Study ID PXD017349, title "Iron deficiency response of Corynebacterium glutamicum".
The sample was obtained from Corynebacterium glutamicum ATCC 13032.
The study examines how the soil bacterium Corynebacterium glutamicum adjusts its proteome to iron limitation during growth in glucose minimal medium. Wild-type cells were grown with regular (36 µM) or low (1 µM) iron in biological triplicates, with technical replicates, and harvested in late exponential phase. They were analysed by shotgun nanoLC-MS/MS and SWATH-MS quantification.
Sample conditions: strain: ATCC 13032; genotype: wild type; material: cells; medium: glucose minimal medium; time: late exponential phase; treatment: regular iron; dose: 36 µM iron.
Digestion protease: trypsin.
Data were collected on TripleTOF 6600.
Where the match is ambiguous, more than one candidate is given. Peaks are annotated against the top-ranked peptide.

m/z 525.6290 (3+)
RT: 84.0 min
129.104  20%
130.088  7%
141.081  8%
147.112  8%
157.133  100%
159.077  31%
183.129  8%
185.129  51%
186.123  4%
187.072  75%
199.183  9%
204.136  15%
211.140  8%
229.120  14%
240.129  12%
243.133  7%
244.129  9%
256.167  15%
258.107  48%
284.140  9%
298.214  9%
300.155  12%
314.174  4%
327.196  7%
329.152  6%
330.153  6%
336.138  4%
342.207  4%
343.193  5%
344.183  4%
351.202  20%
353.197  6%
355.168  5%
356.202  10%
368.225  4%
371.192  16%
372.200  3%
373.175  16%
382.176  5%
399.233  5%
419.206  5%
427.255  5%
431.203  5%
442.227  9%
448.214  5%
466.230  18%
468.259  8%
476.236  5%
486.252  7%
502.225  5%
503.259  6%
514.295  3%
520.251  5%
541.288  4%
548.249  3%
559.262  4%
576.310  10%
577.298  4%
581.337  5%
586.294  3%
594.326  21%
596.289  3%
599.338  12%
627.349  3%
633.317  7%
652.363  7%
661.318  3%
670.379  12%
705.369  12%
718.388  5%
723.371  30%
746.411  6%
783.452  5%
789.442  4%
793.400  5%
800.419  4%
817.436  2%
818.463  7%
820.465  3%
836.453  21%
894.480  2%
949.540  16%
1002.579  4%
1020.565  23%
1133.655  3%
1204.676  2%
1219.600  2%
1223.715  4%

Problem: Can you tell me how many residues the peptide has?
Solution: The peptide is 15 residues long.

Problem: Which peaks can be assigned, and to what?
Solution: y1 +K 147.11, y2 +G 204.14, y3 +F 351.20, y4 +D 466.23, y5 +K 594.33, y6 +E 723.37, y7 +I 836.45, y8 +L 949.54, y9 +A 1020.57, y10 +L 1133.66, y11 +A 1204.68, b2 +AL 185.13, b3 +D 300.16, b4 +A 371.19, b5 +A 442.23, y1-18 129.10, y1-17 130.09, y2-18 186.12, y4-18 448.21, y5-18 576.31, y5-17 577.30, y6-18 705.37, y9-18 1002.58, a2 157.13, internal-DA-28 159.08, internal-DA 187.07, internal-LD 229.12, internal-IE 243.13, internal-KD 244.13, internal-AAL 256.17, internal-DAA 258.11, internal-LAL 298.21, internal-EKD 373.18, internal-ALIE 427.26, internal-IEKD 486.25

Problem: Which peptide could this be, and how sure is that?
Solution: ALDAALALIEKDFGK, 99%

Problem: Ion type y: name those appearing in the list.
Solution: y1, y2, y3, y4, y5, y6, y7, y8, y9, y10 and y11.

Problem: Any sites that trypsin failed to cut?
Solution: Yes: after K11 (1 in all).

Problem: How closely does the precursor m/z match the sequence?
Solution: The calculated m/z comes out at 525.6311, for an error of -4.1 ppm.